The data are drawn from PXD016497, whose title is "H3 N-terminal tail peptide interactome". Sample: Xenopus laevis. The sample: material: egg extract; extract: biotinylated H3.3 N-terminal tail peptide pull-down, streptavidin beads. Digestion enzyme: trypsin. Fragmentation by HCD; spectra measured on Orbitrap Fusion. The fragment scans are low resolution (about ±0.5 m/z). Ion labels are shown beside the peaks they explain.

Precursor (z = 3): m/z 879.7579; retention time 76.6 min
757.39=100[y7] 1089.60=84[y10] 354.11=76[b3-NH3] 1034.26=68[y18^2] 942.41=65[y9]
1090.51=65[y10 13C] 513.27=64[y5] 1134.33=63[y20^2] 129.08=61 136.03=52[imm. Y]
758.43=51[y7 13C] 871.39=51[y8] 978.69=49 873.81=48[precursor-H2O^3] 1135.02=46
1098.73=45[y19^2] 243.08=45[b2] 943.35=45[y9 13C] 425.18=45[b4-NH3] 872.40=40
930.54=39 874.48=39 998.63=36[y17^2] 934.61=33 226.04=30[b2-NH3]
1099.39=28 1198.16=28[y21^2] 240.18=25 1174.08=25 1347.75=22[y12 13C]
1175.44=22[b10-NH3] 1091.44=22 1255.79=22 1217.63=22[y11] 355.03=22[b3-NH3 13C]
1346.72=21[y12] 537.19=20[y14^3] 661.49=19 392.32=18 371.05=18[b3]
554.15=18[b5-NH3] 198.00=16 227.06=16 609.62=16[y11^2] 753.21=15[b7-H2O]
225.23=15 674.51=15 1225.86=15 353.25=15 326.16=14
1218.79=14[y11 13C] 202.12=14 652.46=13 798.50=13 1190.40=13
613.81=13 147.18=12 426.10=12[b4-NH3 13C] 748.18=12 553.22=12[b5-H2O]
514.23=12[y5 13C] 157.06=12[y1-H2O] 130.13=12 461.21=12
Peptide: QNQAEAEEEYVEKFANPFPAAVR (secure, 99%)
PTMs: none
Molecular formula: C117H173N31O39
Calculated mass: 2636.2507 Da
Mass error: +0.4 ppm
Share of listed intensity explained: 66%
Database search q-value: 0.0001
Neutral mass: 2636.252 Da